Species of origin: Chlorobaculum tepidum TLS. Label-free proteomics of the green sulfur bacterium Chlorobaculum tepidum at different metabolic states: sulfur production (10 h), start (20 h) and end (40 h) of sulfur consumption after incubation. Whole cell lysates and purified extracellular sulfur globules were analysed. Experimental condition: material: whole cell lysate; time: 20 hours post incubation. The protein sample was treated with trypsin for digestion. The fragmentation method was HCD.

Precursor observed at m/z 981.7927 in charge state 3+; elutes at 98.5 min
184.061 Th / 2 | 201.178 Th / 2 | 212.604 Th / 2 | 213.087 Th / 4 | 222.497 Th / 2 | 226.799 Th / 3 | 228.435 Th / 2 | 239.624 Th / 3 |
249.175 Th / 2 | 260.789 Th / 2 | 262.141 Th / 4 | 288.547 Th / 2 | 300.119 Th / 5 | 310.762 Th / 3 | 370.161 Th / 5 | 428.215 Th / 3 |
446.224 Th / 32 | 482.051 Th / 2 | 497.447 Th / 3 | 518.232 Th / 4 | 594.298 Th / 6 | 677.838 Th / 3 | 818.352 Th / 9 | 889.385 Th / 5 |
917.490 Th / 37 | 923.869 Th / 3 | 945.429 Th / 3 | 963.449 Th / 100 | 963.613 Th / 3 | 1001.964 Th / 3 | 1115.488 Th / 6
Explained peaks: y7+ = 818.352, y8+ +A = 889.385, y10+ +PE = 1115.488, b12++ = 677.838
Putative IDs:
1. AAIKELQEHGYNVPDYPEAPSNDEEK, tentative
Observed mass: 2942.356 Da